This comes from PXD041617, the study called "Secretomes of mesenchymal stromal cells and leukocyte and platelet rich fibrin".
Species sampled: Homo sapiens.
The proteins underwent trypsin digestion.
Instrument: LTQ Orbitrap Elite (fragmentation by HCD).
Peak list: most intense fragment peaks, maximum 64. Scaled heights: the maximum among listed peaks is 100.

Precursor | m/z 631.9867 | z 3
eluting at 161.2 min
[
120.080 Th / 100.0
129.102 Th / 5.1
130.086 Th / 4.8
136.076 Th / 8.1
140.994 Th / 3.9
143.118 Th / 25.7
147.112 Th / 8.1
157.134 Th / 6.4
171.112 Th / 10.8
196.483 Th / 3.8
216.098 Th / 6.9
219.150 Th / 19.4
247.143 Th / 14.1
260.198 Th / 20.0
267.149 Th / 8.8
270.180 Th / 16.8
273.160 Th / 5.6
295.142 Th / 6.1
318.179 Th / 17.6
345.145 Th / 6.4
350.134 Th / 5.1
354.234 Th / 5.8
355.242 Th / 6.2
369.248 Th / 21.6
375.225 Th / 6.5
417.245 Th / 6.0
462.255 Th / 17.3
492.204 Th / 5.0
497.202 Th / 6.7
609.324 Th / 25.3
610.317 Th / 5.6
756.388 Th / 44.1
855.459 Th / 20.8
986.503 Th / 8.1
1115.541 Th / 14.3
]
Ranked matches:
* GLFVFSQEMVFFSDLK, probability 99%
Mods: none | Precursor mass error: +0.0 ppm | Species: Homo sapiens
Fragment ions:
m/z 147.112: y1
m/z 260.198: y2
m/z 375.225: y3
m/z 462.255: y4
m/z 609.324: y5
m/z 756.388: y6
m/z 855.459: y7
m/z 986.503: y8
m/z 1115.541: y9
m/z 171.112: b2
m/z 318.179: b3
m/z 417.245: b4
m/z 129.102: y1-H2O
m/z 130.086: y1-NH3
m/z 143.118: a2
m/z 216.098: internal-SQ
m/z 219.150: internal-FV-CO
m/z 247.143: internal-FV
m/z 267.149: internal-FF-CO
m/z 295.142: internal-FF
m/z 350.134: internal-FSD
m/z 492.204: internal-FSQE
m/z 497.202: internal-FFSD
m/z 120.080: imm. F